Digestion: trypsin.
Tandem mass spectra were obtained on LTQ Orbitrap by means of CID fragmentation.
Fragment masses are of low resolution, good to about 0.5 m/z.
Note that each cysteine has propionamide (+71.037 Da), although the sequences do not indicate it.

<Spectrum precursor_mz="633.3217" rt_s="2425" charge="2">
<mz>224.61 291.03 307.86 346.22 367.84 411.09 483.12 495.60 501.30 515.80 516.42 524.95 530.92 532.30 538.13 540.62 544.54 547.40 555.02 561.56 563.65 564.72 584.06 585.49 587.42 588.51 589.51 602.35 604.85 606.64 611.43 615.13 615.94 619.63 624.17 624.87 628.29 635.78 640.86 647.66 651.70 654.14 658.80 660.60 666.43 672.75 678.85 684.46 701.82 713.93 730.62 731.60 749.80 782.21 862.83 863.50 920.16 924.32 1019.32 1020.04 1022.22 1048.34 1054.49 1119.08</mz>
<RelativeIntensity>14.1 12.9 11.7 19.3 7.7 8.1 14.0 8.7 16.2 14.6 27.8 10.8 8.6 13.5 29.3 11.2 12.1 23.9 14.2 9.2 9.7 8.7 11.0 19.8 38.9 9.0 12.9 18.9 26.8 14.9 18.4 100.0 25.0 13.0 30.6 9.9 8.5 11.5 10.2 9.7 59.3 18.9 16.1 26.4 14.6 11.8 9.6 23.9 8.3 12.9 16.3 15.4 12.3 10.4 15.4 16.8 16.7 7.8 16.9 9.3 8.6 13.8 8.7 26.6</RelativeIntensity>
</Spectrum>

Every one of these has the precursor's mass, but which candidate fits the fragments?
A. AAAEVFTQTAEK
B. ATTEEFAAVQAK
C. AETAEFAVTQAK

B: ATTEEFAAVQAK.

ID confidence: 99%
Peak identities: 346.22 (y3), 367.84 (y7++), 516.42 (y5), 532.30 (b5), 547.40 (y10++), 587.42 (y6), 588.51 (y6 isotope), 624.17 (p-H2O++), 863.50 (y8), 1048.34 (b10)